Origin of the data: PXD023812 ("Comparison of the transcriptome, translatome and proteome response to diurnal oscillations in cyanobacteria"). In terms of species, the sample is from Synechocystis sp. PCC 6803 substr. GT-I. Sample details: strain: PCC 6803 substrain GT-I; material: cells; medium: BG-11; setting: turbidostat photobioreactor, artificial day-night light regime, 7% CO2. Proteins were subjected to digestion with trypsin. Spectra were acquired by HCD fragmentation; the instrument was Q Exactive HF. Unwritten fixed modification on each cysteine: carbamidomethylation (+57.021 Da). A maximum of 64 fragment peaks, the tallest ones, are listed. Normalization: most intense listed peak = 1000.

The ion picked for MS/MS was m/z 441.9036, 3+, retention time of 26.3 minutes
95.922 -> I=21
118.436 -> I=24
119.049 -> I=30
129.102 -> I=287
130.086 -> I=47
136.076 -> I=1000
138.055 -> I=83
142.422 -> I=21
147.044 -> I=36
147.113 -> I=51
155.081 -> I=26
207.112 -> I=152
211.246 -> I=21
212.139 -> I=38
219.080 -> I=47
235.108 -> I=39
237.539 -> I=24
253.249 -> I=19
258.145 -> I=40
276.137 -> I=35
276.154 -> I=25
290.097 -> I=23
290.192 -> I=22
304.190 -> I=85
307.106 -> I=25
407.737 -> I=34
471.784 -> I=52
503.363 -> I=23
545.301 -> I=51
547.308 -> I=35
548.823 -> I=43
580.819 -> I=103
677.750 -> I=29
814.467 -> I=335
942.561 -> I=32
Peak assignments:
y1-18 129.102
y1-17 130.086
Imm-Y 136.076
y1 147.113
internal PG 155.081
a2 207.112
internal AM(ox) 219.080
b2 235.108
y2-18 258.145
internal M(ox)K 276.137
y2 276.154
y8(2+) 407.737
y9(2+) 471.784
y10(2+) 545.301
y5 547.308
y11-64(2+) 548.823
y11(2+) 580.819
y8 814.467
y9 942.561
Sequence: YAM(ox)KPGLSALEK
Probability: 0.99
Mods: oxidation on M3; Theoretical neutral mass: 1322.6904 Da; Precursor mass error: -1.1 ppm; Backbone bonds with an ion: 7 of 11; From protein: Phycobiliprotein ApcE (apcE, Q55544); Species: Synechocystis sp.; Order taken from the database: P5-L7, S8-L10